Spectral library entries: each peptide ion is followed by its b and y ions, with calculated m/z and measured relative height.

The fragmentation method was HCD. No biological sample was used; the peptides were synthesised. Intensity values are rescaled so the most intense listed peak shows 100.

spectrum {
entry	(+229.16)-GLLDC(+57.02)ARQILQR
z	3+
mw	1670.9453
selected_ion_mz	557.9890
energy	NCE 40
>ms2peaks
(175.119,88%) (y1)
(287.192,14%) (b1)
(303.178,16%) (y2)
(400.276,47%) (b2)
(407.256,2%) (y6++)
(416.262,25%) (y3)
(442.775,6%) (y7++)
(508.281,30%) (b7++)
(513.360,35%) (b3)
(522.790,100%) (y8++)
(529.346,25%) (y4)
(572.311,41%) (b8++)
(580.304,6%) (y9++)
(628.387,100%) (b4)
(628.853,37%) (b9++)
(636.846,6%) (y10++)
(657.404,33%) (y5)
(685.395,18%) (b10++)
(693.388,4%) (y11++)
(749.424,22%) (b11++)
(788.417,17%) (b5)
(859.455,8%) (b6)
(1369.782,1%) (b10)
}

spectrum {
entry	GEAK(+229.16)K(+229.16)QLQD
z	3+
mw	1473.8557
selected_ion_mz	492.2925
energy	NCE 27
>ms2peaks
(134.045,4%) (y1)
(187.071,13%) (b2)
(262.103,30%) (y2)
(308.187,8%) (b4++)
(375.187,12%) (y3)
(486.816,45%) (b5++)
(550.845,74%) (b6++)
(607.387,100%) (b7++)
(609.385,9%) (y6++)
(615.366,12%) (b4)
(644.903,19%) (y7++)
(860.504,5%) (y5)
}

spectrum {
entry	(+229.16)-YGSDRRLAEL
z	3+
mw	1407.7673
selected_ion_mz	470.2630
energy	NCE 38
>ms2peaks
(132.102,48%) (y1)
(261.145,3%) (y2)
(332.182,2%) (y3)
(379.238,100%) (y6++)
(393.234,16%) (b1)
(404.711,10%) (b5++)
(436.751,4%) (y7++)
(450.255,20%) (b2)
(482.762,8%) (b6++)
(508.778,16%) (y9++)
(537.287,10%) (b3)
(539.304,2%) (b7++)
(574.822,3%) (b8++)
(601.367,7%) (y5)
(639.344,3%) (b9++)
(652.314,70%) (b4)
(757.468,2%) (y6)
}

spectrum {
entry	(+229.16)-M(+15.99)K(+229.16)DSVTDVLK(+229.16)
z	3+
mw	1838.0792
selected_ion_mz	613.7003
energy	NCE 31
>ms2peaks
(367.735,4%) (b2++)
(376.276,42%) (y1)
(377.206,3%) (b1)
(425.249,86%) (b3++)
(468.765,18%) (b4++)
(489.360,55%) (y2)
(518.299,38%) (b5++)
(568.823,19%) (b6++)
(588.428,79%) (y3)
(626.336,100%) (b7++)
(675.871,36%) (b8++)
(703.455,33%) (y4)
(731.948,21%) (y9++)
(732.413,25%) (b9++)
(804.503,51%) (y5)
(903.571,12%) (y6)
(990.603,71%) (y7)
(1105.630,5%) (y8)
(1251.666,3%) (b7)
(1463.818,3%) (b9)
}

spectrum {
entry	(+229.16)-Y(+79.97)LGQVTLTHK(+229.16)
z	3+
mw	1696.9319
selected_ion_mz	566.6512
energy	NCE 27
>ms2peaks
(257.171,63%) (y2++)
(307.695,46%) (y3++)
(364.237,33%) (y4++)
(376.276,100%) (y1)
(414.761,45%) (y5++)
(464.295,15%) (y6++)
(513.335,84%) (y2)
(614.382,74%) (y3)
(661.839,12%) (b9++)
(727.466,29%) (y4)
(771.364,50%) (b4)
(828.514,16%) (y5)
(870.432,31%) (b5)
(971.480,12%) (b6)
}

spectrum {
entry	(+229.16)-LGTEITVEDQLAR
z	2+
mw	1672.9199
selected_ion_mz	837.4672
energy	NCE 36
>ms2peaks
(175.119,42%) (y1)
(246.156,5%) (y2)
(343.254,36%) (b1)
(359.240,6%) (y3)
(400.276,16%) (b2)
(487.299,100%) (y4)
(501.323,14%) (b3)
(602.326,17%) (y5)
(630.366,41%) (b4)
(731.368,6%) (y6)
(743.450,27%) (b5)
(830.437,6%) (y7)
(844.498,26%) (b6)
(931.484,12%) (y8)
(943.566,13%) (b7)
(1044.568,12%) (y9)
(1072.609,9%) (b8)
(1173.611,4%) (y10)
(1187.636,20%) (b9)
(1274.659,5%) (y11)
(1315.694,6%) (b10)
(1331.680,20%) (y12)
}

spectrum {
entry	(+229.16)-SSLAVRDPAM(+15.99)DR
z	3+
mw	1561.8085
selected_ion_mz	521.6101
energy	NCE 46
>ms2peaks
(175.119,100%) (y1)
(290.146,15%) (y2)
(317.202,11%) (b1)
(404.234,41%) (b2)
(422.266,20%) (b6++)
(479.780,55%) (b7++)
(508.218,2%) (y4)
(517.318,65%) (b3)
(528.306,8%) (b8++)
(563.825,11%) (b9++)
(588.355,84%) (b4)
(605.271,8%) (y5)
(687.424,19%) (b5)
(843.525,1%) (b6)
}

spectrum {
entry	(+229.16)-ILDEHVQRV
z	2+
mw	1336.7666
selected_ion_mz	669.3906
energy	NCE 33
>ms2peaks
(343.254,41%) (b1)
(419.237,17%) (b5++)
(456.338,12%) (b2)
(468.771,9%) (b6++)
(501.314,8%) (y4)
(532.801,16%) (b7++)
(571.365,100%) (b3)
(610.851,41%) (b8++)
(638.373,42%) (y5)
(700.408,32%) (b4)
(767.416,84%) (y6)
(837.467,15%) (b5)
(882.443,16%) (y7)
(936.535,15%) (b6)
(995.527,41%) (y8)
}

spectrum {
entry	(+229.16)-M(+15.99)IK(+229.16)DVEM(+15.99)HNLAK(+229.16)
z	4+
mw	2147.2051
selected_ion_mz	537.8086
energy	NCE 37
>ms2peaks
(376.276,42%) (y1)
(377.206,1%) (b1)
(406.253,9%) (y5++)
(424.277,3%) (b3++)
(447.313,100%) (y2)
(479.771,3%) (y6++)
(481.791,22%) (b4++)
(492.265,5%) (b8+++)
(530.279,14%) (b9+++)
(531.325,12%) (b5++)
(560.397,61%) (y3)
(567.974,2%) (b10+++)
(593.826,1%) (y8++)
(595.846,50%) (b6++)
(669.364,22%) (b7++)
(674.440,40%) (y4)
(737.894,2%) (b8++)
(811.499,3%) (y5)
}

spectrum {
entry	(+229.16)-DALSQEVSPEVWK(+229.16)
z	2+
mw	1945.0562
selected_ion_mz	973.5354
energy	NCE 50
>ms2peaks
(345.197,100%) (b1)
(376.276,16%) (y1)
(416.234,53%) (b2)
(529.318,24%) (b3)
(562.355,7%) (y2)
(616.350,12%) (b4)
(661.423,2%) (y3)
(744.409,8%) (b5)
(873.452,7%) (b6)
(887.519,1%) (y5)
}

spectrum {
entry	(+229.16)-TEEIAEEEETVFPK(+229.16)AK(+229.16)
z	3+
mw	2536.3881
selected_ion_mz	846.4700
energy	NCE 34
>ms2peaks
(331.218,13%) (b1)
(376.276,37%) (y1)
(447.313,18%) (y2)
(451.315,100%) (y4++)
(460.260,15%) (b2)
(524.850,73%) (y5++)
(574.384,14%) (y6++)
(589.303,31%) (b3)
(624.908,21%) (y7++)
(689.429,11%) (y8++)
(702.387,40%) (b4)
(753.950,9%) (y9++)
(773.424,37%) (b5)
(804.571,7%) (y3)
(818.472,10%) (y10++)
(882.993,6%) (y11++)
(901.624,94%) (y4)
(902.467,33%) (b6)
(918.511,8%) (y12++)
(975.053,4%) (y13++)
(1031.509,27%) (b7)
(1039.575,2%) (y14++)
(1046.049,5%) (b14++)
(1048.692,36%) (y5)
(1081.567,4%) (b15++)
(1104.096,2%) (y15++)
(1147.760,6%) (y6)
(1160.552,14%) (b8)
(1248.808,5%) (y7)
(1289.595,8%) (b9)
(1377.851,3%) (y8)
(1390.642,8%) (b10)
(1636.779,3%) (b12)
}

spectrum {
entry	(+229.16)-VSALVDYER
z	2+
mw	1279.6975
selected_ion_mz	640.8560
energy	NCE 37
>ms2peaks
(175.119,73%) (y1)
(304.162,6%) (y2)
(329.239,29%) (b1)
(416.271,18%) (b2)
(467.225,100%) (y3)
(487.308,38%) (b3)
(582.252,7%) (y4)
(600.392,51%) (b4)
(681.320,4%) (y5)
(699.460,16%) (b5)
(794.404,5%) (y6)
(814.487,65%) (b6)
(865.441,6%) (y7)
(952.473,26%) (y8)
(977.551,5%) (b7)
(1106.593,7%) (b8)
}

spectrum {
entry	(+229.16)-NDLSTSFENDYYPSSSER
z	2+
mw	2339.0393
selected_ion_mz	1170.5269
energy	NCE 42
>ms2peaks
(175.119,30%) (y1)
(304.162,4%) (y2)
(344.213,25%) (b1)
(391.194,5%) (y3)
(459.240,100%) (b2)
(478.226,6%) (y4)
(565.258,2%) (y5)
(572.324,17%) (b3)
(609.257,1%) (y10++)
(659.356,12%) (b4)
(662.310,16%) (y6)
(760.404,5%) (b5)
(825.374,4%) (y7)
(847.436,6%) (b6)
(988.437,20%) (y8)
(994.504,2%) (b7)
(1103.464,1%) (y9)
(1123.547,2%) (b8)
(1217.507,2%) (y10)
(1352.617,4%) (b10)
}

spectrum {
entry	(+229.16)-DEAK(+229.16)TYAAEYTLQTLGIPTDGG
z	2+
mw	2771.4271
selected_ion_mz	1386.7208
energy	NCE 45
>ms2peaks
(133.061,11%) (y2)
(248.088,14%) (y3)
(345.197,57%) (b1)
(349.135,25%) (y4)
(446.188,79%) (y5)
(474.240,50%) (b2)
(545.277,32%) (b3)
(851.440,100%) (b11++)
(902.535,46%) (b4)
(907.982,7%) (b12++)
(972.012,14%) (b13++)
(1003.582,29%) (b5)
(1166.646,43%) (b6)
(1237.683,43%) (b7)
(1308.720,29%) (b8)
(1437.763,25%) (b9)
(1600.826,7%) (b10)
(1701.874,7%) (b11)
}